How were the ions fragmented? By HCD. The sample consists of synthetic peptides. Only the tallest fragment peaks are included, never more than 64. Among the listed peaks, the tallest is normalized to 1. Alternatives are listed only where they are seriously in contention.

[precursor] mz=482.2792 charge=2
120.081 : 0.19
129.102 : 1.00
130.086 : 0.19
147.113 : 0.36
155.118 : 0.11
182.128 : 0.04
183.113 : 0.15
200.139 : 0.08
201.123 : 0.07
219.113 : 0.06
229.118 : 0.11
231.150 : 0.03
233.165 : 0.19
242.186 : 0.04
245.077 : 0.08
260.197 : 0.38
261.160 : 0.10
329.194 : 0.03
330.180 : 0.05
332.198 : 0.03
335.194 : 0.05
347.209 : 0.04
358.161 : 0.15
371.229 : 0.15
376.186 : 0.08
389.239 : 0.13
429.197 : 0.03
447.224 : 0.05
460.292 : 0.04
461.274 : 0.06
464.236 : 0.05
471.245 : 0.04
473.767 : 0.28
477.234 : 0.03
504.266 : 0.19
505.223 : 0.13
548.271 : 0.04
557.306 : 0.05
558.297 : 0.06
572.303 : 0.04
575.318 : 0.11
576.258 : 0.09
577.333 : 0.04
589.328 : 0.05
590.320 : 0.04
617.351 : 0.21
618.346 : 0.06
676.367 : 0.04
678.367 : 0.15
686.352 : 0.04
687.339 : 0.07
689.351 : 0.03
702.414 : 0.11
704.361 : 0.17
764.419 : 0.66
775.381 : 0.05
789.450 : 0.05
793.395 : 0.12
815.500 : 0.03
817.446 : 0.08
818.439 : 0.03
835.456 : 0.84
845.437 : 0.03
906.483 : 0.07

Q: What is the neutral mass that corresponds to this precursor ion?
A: A neutral mass of 962.544 Da follows from (m/z − 1.00728) × 2.

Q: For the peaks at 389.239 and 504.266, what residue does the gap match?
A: The step is 115.027; aspartate (D) has residue mass 115.027 and matches it.

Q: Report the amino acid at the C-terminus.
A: K (lysine).

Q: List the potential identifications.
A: KAFLDELK (confident)

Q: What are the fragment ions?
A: y(1)-H2O = 129.102, y(7) = 835.456, y(6) = 764.419, y(2) = 260.197, y(1) = 147.113, p-NH3^2 = 473.767, y(5) = 617.351, y(1)-NH3 = 130.086, y(4) = 504.266, F immonium = 120.081, b(6) = 704.361, b(2)-NH3 = 183.113, y(3)-H2O = 371.229, int LDE = 358.161, y(3) = 389.239, b(5) = 575.318, int LD = 229.118, b(7) = 817.446, int FLD = 376.186, b(2) = 200.139, int DE = 245.077, b(6)-NH3 = 687.339, int LD-CO = 201.123, b(5)-NH3 = 558.297, int AF = 219.113, int AFLD = 447.224, b(3)-NH3 = 330.180, b(5)-H2O = 557.306, a(7) = 789.450, b(2)-H2O = 182.128, b(4) = 460.292, y(2)-H2O = 242.186, a(6) = 676.367, b(6)-H2O = 686.352, int LDEL = 471.245, b(3) = 347.209, b(3)-H2O = 329.194, int AFL = 332.198
Probable co-eluting peptide: FLIQSQVK (2+, m/z 481.79): b(2) = 261.160, y(4) = 461.274, y(5) = 589.328, y(6) = 702.414, y(7) = 815.500